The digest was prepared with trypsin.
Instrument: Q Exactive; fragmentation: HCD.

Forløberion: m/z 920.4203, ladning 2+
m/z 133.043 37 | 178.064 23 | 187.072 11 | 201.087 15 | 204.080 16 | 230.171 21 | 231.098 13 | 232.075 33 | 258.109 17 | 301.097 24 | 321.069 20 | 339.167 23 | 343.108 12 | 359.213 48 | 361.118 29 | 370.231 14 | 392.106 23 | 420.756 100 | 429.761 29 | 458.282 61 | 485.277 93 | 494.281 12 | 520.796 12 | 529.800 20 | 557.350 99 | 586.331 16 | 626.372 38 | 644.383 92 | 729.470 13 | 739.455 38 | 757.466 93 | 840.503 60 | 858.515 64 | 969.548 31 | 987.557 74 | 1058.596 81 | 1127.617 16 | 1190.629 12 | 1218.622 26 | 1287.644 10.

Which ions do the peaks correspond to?
359.213 -> b1; 458.282 -> b2; 557.350 -> b3; 644.383 -> b4; 757.466 -> b5; 858.515 -> b6; 987.557 -> b7; 1058.596 -> b8; 1218.622 -> b9; 187.072 -> y2-H2O; 626.372 -> b4-H2O; 739.455 -> b5-H2O; 840.503 -> b6-H2O; 969.548 -> b7-H2O; 729.470 -> a5; 1190.629 -> a9; 201.087 -> EA internal; 204.080 -> AC[Carbamidomethyl]-CO internal; 231.098 -> TE internal; 232.075 -> AC[Carbamidomethyl] internal; 258.109 -> AEG internal; 321.069 -> C[Carbamidomethyl]C[Carbamidomethyl] internal; 343.108 -> EAC[Carbamidomethyl]-H2O internal; 361.118 -> EAC[Carbamidomethyl] internal; 392.106 -> AC[Carbamidomethyl]C[Carbamidomethyl] internal; 133.043 -> imm. C(cam); 230.171 -> whole tag

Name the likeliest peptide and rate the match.
[TMT6plex]-EVVSLTEAC[Carbamidomethyl]C[Carbamidomethyl]AEGAD (99%)

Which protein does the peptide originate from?
Vitamin D-binding protein (GC, P02774), residues 66 to 80.

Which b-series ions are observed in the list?
b1, b2, b3, b4, b5, b6, b7, b8 and b9.